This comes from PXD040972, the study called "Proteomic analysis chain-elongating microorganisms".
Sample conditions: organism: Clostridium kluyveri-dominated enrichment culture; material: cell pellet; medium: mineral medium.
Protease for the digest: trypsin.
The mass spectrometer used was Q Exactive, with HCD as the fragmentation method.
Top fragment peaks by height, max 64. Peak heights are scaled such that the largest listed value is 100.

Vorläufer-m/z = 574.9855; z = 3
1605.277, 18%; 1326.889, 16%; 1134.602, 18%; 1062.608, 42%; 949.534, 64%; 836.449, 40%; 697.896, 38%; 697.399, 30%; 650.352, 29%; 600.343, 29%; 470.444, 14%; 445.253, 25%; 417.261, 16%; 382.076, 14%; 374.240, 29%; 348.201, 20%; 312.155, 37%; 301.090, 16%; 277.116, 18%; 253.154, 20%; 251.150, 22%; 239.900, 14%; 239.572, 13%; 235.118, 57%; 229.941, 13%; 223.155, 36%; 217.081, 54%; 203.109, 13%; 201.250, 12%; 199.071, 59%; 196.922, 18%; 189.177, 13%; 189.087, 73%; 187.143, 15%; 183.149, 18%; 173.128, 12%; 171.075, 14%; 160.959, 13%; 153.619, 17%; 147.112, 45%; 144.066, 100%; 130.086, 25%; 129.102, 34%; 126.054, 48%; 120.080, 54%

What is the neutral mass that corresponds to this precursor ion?
With 1.00728 as the proton mass, (m/z − 1.00728) × 3 = 1721.935 Da.

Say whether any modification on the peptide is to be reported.
None to report.

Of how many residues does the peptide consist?
15 residues long.

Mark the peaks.
  189.087 a2
  949.534 y8
  199.071 b2-H2O
  235.118 int(PH)
  217.081 b2
  120.080 Imm-F
  147.112 y1
  1062.608 y9
  836.449 y7
  697.896 y12++ iso1
  312.155 b3-H2O
  223.155 int(HI-CO)
  129.102 y1-H2O
  697.399 y12++
  650.352 y5
  374.240 y3
  600.343 y10++
  445.253 int(LPPH)
  130.086 y1-NH3
  251.150 int(HI)
  348.201 int(PHI)
  277.116 int(FE)

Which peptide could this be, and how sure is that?
DTLPPHILSVFENLK (firm, 99%)

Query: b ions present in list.
b2.

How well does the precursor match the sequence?
Calculated m/z: 574.9857; error: -0.3 ppm.